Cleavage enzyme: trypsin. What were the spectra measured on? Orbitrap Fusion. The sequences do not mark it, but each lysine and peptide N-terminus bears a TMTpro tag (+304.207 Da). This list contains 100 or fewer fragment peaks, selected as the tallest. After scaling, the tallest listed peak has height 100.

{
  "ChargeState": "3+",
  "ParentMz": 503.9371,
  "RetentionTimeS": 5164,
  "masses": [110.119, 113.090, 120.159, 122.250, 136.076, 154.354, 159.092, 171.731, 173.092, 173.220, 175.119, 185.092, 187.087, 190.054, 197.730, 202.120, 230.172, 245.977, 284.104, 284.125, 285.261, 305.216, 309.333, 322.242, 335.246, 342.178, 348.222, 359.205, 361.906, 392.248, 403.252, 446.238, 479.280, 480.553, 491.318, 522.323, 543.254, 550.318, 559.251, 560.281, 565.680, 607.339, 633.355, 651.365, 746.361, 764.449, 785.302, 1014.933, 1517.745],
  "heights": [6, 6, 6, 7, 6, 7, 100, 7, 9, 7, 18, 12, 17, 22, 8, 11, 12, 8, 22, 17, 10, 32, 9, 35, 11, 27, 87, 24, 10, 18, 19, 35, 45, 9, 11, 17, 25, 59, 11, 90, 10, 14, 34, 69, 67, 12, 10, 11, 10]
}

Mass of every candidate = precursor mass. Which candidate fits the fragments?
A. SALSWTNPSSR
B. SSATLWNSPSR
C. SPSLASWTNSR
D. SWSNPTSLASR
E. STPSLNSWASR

B; SSATLWNSPSR. For the b and y ions, the match counts are 4 for A, 10 for B, 2 for C, 2 for D and 2 for E.

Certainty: 99%
Fragment assignments:
159.092: immonium W
173.092: internal-AT
175.119: y1
185.092: internal-SP
305.216: tag ion
342.178: y3-NH3
359.205: y3
392.248: b1
446.238: y4
479.280: b2
522.323: a3
543.254: y5-NH3
550.318: b3
560.281: y5
633.355: b4-H2O
651.365: b4
746.361: y6
764.449: b5